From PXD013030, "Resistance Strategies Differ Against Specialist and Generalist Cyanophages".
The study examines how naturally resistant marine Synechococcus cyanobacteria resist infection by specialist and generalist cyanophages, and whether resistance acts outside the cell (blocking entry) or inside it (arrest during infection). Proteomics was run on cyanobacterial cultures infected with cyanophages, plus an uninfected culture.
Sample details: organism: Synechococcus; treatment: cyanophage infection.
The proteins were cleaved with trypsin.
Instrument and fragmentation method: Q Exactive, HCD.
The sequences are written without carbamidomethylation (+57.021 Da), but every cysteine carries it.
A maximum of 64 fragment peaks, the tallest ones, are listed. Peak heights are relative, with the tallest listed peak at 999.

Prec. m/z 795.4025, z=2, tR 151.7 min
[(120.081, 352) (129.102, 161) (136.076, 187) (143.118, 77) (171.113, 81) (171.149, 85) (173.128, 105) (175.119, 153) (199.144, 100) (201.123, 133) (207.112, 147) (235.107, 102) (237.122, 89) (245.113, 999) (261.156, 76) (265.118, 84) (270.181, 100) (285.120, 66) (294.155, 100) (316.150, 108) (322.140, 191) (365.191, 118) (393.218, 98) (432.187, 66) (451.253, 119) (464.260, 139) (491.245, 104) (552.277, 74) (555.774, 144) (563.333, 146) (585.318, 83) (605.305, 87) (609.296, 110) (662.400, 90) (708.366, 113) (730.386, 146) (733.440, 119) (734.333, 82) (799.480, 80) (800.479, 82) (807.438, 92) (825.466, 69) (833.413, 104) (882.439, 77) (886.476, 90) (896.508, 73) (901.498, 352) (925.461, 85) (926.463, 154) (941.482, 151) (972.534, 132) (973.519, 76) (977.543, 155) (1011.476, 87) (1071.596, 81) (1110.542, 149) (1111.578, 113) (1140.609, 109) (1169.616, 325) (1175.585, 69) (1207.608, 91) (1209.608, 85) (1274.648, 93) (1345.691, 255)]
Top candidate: FSGGTYGLVVGHVAPE
Certainty: confident, 99%
Competing matches: none found
Mods: none; Molecular formula: C73H108N18O22; Calculated monoisotopic mass: 1588.7886 Da; Intensity explained: 42%; Backbone bonds with an ion: 10 of 15; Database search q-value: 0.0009; Neutral mass: 1588.790 Da; Peptide ends: one end was not made by the enzyme; Stretches of unproven order: F1-S2, G3-T5, G7-L8, P15-E16
Ion assignments: y2 at 245.113; y3 at 316.150; y5 at 552.277; y6 at 609.296; y7 at 708.366; y8 at 807.438; y10 at 977.543; y11 at 1140.609; b2 at 235.107; b9 at 882.439; b12 at 1175.585; b13 at 1274.648; b14 at 1345.691; b5-18 at 432.187; a2 at 207.112; internal-GLV at 270.181; internal-VGH at 294.155; internal-GTY at 322.140; internal-GHVA at 365.191; imm(F) at 120.081; imm(Y) at 136.076